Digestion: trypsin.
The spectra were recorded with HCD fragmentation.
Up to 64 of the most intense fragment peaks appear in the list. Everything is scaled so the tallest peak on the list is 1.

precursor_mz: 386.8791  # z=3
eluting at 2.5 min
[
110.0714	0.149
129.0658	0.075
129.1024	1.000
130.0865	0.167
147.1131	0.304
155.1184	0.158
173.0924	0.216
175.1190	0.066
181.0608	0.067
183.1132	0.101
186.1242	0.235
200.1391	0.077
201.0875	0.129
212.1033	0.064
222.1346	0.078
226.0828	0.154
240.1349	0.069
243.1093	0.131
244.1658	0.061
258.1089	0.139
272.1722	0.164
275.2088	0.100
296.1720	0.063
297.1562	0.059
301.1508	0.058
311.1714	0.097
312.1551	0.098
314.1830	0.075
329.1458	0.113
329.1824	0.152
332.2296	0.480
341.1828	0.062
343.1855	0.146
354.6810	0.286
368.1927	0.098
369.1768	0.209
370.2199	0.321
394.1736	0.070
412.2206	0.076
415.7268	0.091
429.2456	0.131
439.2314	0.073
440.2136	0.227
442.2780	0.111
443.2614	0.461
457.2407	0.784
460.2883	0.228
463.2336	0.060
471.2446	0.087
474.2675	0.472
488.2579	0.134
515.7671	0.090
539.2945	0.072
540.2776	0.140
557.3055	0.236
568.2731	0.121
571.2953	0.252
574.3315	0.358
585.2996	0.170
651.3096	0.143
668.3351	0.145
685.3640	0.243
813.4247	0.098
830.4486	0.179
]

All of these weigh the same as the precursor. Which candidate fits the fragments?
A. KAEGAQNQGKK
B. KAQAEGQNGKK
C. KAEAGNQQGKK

A.

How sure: 99%
Peak annotations: int(GA) at 129.0658 | y1-H2O at 129.1024 | y1-NH3 at 130.0865 | y1 at 147.1131 | int(AE-CO) at 173.0924 | b2-NH3 at 183.1132 | int(GK) at 186.1242 | b2 at 200.1391 | int(AE) at 201.0875 | y4-NH3²⁺ at 222.1346 | int(QN) at 243.1093 | int(AEG) at 258.1089 | y2 at 275.2088 | b3-H2O at 311.1714 | b3-NH3 at 312.1551 | int(QGK) at 314.1830 | int(AEGA) at 329.1458 | b3 at 329.1824 | y3 at 332.2296 | y6-NH3²⁺ at 343.1855 | b4-H2O at 368.1927 | b4-NH3 at 369.1768 | y8²⁺ at 415.7268 | a5 at 429.2456 | b5-H2O at 439.2314 | b5-NH3 at 440.2136 | y4-H2O at 442.2780 | y4-NH3 at 443.2614 | b5 at 457.2407 | y4 at 460.2883 | y9-H2O²⁺ at 471.2446 | y10²⁺ at 515.7671 | y5-NH3 at 557.3055 | b6-NH3 at 568.2731 | y5 at 574.3315 | b6 at 585.2996 | y6-NH3 at 685.3640 | y8-NH3 at 813.4247 | y8 at 830.4486